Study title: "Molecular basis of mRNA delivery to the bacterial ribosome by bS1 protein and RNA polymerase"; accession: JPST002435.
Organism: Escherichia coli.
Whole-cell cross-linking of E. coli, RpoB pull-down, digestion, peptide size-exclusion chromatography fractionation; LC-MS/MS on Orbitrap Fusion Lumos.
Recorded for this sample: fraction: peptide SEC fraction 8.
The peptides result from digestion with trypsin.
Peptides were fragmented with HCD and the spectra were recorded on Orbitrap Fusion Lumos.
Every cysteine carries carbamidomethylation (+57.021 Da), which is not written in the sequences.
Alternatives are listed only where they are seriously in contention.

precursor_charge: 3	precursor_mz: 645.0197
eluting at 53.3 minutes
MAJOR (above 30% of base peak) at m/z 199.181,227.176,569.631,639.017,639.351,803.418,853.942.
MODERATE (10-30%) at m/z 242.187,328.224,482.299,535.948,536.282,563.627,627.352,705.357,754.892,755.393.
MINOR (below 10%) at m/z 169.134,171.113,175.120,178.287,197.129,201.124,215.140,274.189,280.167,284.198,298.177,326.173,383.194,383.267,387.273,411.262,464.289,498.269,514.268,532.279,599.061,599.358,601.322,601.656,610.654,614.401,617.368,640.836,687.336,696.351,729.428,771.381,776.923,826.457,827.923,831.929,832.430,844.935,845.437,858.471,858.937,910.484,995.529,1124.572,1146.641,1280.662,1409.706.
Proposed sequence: LLTPVEGVEHEDNLIVR (99%)
Modified residues: none
Calculated mass: 1932.0316 Da
Precursor mass error: +2.9 ppm
Backbone bonds with an ion: 14 of 16
From protein: 4-diphosphocytidyl-2-C-methyl-D-erythritol kinase (ispE, P62616)
Position in protein: 53-69
Protein's organism: Escherichia coli
Measured neutral mass: 1932.037 Da
Stretches of unproven order: G7-V8, N13-L14
Fragment matches:
| m/z | ion |
|---|---|
| 169.134 | PV-CO internal |
| 175.120 | y1 |
| 197.129 | PV internal |
| 199.181 | a2 |
| 215.140 | LT internal |
| 227.176 | b2 |
| 274.189 | y2 |
| 280.167 | TPV-H2O internal |
| 298.177 | TPV internal |
| 326.173 | PVE internal |
| 328.224 | b3 |
| 383.194 | PVEG internal |
| 387.273 | y3 |
| 411.262 | LTPV internal |
| 498.269 | y8(2+) |
| 535.948 | y14(3+) |
| 536.282 | y14(3+)+i |
| 569.631 | y15(3+) |
| 614.401 | y5 |
| 639.017 | precursor-H2O(3+) |
| 639.351 | precursor-NH3(3+) |
| 640.836 | y11(2+) |
| 696.351 | y12-H2O(2+) |
| 705.357 | y12(2+) |
| 729.428 | y6 |
| 754.892 | y13(2+) |
| 755.393 | y13(2+)+i |
| 803.418 | y14(2+) |
| 844.935 | y15-H2O(2+) |
| 845.437 | y15-NH3(2+) |
| 853.942 | y15(2+) |
| 858.471 | y7 |
| 910.484 | y16(2+) |
| 995.529 | y8 |
| 1124.572 | y9 |
| 1280.662 | y11 |
| 1409.706 | y12 |